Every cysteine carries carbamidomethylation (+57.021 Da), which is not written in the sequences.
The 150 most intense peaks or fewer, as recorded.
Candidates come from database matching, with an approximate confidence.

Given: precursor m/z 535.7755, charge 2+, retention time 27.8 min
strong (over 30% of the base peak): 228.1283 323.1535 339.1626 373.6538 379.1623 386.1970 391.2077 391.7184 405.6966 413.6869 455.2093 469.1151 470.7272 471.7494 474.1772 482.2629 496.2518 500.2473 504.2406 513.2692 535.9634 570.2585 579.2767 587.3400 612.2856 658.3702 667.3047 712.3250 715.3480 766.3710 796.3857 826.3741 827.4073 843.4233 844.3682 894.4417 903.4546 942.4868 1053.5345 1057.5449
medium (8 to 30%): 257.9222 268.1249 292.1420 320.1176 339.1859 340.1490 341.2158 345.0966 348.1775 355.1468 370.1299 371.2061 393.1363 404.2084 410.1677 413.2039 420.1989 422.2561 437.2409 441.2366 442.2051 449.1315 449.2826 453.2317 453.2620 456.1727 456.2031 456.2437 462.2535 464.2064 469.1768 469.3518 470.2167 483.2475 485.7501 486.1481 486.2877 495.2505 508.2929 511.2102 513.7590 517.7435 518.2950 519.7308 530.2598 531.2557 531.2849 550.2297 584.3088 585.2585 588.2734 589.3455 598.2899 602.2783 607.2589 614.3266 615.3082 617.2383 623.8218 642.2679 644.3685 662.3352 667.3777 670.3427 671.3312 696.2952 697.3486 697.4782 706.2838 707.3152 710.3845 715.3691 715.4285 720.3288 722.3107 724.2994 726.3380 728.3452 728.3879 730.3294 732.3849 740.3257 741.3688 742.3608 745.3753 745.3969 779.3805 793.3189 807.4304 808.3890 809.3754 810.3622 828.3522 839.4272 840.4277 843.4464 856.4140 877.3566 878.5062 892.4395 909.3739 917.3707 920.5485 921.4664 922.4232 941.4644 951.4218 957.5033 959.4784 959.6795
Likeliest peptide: QVDLNPEGAK [90%]
Modifications: none | Molecular formula: C45H75N13O17 | Error: -3.7 ppm | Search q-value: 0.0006 | Protein: Alanine--tRNA ligase (alaS, A5FIP9) | Order not fixed by the main ion series: N5-P6, G8-K10
Ions assigned: 404.2084 (y4), 615.3082 (y6), 728.3879 (y7), 843.4233 (y8), 942.4868 (y9), 471.7494 (y9(2+)), 456.2437 (b4), 796.3857 (b7), 386.1970 (y4-H2O), 483.2475 (y5-H2O), 598.2899 (y6-NH3), 710.3845 (y7-H2O), 413.2039 (y8-H2O(2+))

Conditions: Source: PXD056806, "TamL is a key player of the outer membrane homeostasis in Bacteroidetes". Sample from Flavobacterium johnsoniae. Recorded for this sample: medium: CYE medium. The proteins underwent trypsin digestion. Acquisition instrument: timsTOF Pro.